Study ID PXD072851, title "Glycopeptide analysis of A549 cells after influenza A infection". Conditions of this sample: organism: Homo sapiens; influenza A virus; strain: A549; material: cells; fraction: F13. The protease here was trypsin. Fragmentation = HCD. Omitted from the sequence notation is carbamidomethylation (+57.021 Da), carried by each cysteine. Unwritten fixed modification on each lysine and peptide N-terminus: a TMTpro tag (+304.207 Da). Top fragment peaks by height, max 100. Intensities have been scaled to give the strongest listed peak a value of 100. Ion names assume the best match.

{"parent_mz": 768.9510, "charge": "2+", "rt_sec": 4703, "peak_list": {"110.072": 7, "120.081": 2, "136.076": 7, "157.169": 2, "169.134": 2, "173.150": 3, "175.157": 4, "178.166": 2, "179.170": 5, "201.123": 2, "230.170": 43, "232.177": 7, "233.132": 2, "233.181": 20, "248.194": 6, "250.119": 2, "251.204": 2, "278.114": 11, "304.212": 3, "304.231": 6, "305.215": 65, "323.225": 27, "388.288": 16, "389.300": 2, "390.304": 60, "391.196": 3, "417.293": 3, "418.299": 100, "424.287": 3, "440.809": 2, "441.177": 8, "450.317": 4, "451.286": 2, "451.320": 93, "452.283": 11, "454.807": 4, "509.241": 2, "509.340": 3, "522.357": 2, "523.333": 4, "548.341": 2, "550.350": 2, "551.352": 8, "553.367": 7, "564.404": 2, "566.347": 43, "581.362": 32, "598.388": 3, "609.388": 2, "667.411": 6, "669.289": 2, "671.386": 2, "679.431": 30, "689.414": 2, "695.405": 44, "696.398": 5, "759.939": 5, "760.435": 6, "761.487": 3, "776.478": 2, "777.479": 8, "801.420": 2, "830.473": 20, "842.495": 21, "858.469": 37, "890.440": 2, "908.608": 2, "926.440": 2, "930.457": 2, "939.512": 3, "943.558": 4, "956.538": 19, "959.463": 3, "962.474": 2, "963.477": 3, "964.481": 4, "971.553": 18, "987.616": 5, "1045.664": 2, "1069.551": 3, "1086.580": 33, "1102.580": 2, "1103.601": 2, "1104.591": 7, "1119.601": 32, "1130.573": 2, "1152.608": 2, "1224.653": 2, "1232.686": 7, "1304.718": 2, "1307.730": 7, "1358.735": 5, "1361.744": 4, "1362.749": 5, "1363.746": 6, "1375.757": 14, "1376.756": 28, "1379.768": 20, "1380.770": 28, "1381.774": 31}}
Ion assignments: 136.076 (imm. Y), 250.119 (YN-CO internal), 278.114 (YN internal), 305.215 (tag ion), 390.304 (a1), 391.196 (NYL internal), 418.299 (b1), 441.177 (YNY internal), 451.320 (y1), 548.341 (y2-H2O), 553.367 (a2), 566.347 (y2), 581.362 (b2), 667.411 (a3), 679.431 (y3), 695.405 (b3), 759.939 (precursor-H2O²⁺), 760.435 (precursor-NH3²⁺), 830.473 (a4), 842.495 (y4), 858.469 (b4), 939.512 (y5-NH3), 943.558 (a5), 956.538 (y5), 971.553 (b5), 1069.551 (b6-NH3), 1086.580 (b6), 1102.580 (y6-NH3), 1119.601 (y6)
First choice: IYNYLDK - 0.50; alternatively LYNYLDK - 0.50